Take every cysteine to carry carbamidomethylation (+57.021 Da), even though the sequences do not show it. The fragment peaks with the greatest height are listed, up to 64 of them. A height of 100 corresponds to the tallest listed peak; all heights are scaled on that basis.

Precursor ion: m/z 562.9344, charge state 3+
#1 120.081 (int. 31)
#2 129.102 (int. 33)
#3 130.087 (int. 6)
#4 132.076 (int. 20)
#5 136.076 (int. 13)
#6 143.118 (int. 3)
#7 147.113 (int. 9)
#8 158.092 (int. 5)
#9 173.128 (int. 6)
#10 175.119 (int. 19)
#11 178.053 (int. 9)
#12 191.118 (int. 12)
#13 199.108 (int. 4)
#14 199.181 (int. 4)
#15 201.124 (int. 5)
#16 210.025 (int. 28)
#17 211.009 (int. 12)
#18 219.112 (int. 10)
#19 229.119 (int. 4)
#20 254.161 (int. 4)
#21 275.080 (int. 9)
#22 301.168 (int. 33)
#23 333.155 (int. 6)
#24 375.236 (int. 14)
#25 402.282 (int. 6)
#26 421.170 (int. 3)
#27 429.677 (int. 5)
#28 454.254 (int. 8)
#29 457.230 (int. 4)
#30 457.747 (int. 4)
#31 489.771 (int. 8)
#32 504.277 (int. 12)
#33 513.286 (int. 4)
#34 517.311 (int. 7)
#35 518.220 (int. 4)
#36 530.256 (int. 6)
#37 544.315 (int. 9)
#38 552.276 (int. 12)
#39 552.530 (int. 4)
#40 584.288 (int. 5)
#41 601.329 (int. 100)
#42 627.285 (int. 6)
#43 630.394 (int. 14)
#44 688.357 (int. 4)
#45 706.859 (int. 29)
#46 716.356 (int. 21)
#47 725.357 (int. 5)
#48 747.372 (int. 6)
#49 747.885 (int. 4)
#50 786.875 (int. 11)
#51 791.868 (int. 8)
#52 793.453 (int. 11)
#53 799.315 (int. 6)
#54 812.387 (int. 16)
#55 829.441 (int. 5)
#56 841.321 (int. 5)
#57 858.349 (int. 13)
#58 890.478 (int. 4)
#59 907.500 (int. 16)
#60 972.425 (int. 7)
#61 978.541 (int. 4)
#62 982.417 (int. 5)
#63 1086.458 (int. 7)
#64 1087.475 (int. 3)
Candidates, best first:
1. NCSRPNELDPESLR (99%)
Modified residues: only the fixed ones | Precursor error: +1.3 ppm | Matched intensity: 44% | Cleavages seen: 8 of 13 | From protein: Histone acetyltransferase KAT6B (Kat6b, Q8BRB7) | Position in protein: 791-804 | Neutral mass: 1685.781 Da
Peak assignments:
y1-NH3	158.092
SL-CO internal	173.128
y1	175.119
SL internal	201.124
LD internal	229.119
RP internal	254.161
b2	275.080
y5(2+)	301.168
y3	375.236
b7-NH3(2+)	421.170
b7(2+)	429.677
y4	504.277
y5	601.329
y12(2+)	706.859
y6	716.356
y13(2+)	786.875
y7	829.441
b7-NH3	841.321
b7	858.349
b9	1086.458
b9 13C	1087.475

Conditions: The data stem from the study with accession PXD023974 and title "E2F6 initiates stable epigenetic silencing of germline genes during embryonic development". The sample was obtained from Mus musculus. The instrument was Q Exactive Plus.